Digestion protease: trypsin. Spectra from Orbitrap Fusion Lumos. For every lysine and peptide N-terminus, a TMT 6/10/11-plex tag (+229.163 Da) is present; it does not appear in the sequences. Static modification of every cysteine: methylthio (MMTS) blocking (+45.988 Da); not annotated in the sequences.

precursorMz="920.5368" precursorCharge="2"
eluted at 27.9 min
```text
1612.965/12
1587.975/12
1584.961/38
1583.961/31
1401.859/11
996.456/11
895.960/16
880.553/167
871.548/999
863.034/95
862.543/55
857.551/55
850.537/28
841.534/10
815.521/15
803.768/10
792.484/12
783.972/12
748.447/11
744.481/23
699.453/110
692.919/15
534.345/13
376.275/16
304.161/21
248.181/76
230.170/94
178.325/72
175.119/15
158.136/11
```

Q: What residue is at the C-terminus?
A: Lysine, symbol K.

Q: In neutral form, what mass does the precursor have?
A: 1839.059 Da, from (m/z − 1.00728) × 2.

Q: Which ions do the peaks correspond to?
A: y1 +K (376.275), y3 +SA (534.345), y5 +PI (744.481), y6 +A (815.521), y9^2 +KS(ph)R (748.447), y9-98^2 (699.453), precursor-98^2 (871.548), whole tag (230.170)

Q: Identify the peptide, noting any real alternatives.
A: {"DKS(ph)RAPISAK": "firm, 99%"}

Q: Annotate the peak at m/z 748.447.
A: m/z 748.447 represents y9^2, namely the last 9 residues (KSRAPISAK), charge 2+.

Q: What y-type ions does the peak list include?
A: y1, y3, y5, y6 and y9.

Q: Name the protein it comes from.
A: Ribose-phosphate pyrophosphokinase 1 (Prps1, Q9D7G0), residues 101 to 110; the same sequence is also encoded elsewhere (other genes: 3).